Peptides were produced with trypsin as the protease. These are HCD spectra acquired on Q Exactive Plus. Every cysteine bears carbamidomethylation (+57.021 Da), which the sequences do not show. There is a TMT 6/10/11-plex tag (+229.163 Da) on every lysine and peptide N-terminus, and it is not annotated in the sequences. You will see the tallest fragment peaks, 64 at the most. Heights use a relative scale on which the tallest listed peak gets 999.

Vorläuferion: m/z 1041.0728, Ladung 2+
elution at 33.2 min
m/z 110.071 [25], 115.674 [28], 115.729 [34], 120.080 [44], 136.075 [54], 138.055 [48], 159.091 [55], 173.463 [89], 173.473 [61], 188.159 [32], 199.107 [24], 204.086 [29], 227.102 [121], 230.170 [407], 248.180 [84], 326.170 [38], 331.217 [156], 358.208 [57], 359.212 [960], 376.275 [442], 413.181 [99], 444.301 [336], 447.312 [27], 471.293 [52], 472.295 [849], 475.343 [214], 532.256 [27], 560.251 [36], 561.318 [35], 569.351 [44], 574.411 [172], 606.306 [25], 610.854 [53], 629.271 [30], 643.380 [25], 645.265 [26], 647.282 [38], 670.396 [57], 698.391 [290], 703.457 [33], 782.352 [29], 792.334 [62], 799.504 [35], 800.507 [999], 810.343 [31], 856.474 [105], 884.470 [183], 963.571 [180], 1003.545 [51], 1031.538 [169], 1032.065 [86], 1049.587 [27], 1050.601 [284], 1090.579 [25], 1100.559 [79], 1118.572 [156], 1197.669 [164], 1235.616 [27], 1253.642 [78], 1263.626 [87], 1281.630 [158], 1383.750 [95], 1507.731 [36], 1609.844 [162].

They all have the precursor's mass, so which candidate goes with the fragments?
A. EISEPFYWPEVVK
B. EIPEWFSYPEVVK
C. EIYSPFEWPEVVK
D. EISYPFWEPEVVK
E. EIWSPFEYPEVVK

Selected: B, EIPEWFSYPEVVK.

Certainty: 99%
What each peak is:
m/z 800.507: y5
m/z 359.212: b1
m/z 472.295: b2
m/z 376.275: y1
m/z 230.170: tag ion
m/z 444.301: a2
m/z 698.391: b4
m/z 1050.601: y7
m/z 475.343: y2
m/z 884.470: b5
m/z 963.571: y6
m/z 574.411: y3
m/z 1031.538: b6
m/z 1197.669: y8
m/z 1609.844: y11
m/z 1281.630: b8
m/z 1118.572: b7
m/z 331.217: a1
m/z 227.102: internal PE
m/z 856.474: a5
m/z 413.181: internal PEW
m/z 1383.750: y9
m/z 1263.626: b8-H2O
m/z 1032.065: precursor-H2O 2+
m/z 1100.559: b7-H2O
m/z 1253.642: a8
m/z 670.396: a4
m/z 159.091: imm W
m/z 136.075: imm Y
m/z 1003.545: a6
m/z 569.351: b3
m/z 120.080: imm F
m/z 326.170: internal PEV
m/z 647.282: internal PEWFS
m/z 1507.731: b10
m/z 560.251: internal PEWF
m/z 703.457: y4
m/z 810.343: internal PEWFSY
m/z 1090.579: a7
m/z 199.107: internal PE-CO